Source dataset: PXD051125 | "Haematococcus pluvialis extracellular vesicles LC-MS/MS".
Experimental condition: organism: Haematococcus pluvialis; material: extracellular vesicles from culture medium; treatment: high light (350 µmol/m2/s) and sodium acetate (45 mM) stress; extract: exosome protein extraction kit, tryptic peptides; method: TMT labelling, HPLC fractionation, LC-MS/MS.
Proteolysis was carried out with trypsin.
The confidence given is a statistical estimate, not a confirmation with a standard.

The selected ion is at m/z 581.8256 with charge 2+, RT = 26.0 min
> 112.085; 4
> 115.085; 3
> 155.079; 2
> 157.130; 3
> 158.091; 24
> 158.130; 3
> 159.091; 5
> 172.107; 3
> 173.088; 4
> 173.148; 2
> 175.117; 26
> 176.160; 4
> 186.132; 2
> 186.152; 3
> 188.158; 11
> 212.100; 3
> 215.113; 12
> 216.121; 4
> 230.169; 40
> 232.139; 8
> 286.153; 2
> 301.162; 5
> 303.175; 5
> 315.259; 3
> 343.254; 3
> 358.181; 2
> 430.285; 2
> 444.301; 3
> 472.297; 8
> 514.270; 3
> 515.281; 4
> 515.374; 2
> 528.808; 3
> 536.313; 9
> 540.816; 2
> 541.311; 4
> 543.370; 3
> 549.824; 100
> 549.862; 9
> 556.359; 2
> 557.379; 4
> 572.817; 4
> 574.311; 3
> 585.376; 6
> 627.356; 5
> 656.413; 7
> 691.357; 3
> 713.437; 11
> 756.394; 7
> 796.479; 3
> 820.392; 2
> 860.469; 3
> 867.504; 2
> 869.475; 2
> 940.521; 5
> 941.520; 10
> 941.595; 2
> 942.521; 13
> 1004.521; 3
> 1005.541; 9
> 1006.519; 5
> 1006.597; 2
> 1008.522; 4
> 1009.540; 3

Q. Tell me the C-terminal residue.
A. R = arginine.

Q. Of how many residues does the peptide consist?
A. It contains 9 residues.

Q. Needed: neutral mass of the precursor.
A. Using (m/z − 1.00728) × 2, the mass is 1161.637 Da.

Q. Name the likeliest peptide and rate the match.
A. {"(+229.16)-LELAGM(+15.99)AGR": "very strong"}

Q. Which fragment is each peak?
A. 112.085 [imm R-NH3] | 158.091 [y1-NH3] | 175.117 [y1] | 215.113 [y2-NH3] | 230.169 [cleaved tag] | 232.139 [y2] | 286.153 [y3-NH3] | 303.175 [y3] | 315.259 [a1] | 343.254 [b1] | 444.301 [a2] | 472.297 [b2] | 514.270 [y6-CH4SO] | 549.824 [prec-CH4SO^2] | 557.379 [a3] | 572.817 [prec-H2O^2] | 585.376 [b3] | 627.356 [y7-CH4SO] | 656.413 [b4] | 691.357 [y7] | 713.437 [b5] | 756.394 [y8-CH4SO] | 820.392 [y8] | 860.469 [b6] | 867.504 [b7-CH4SO]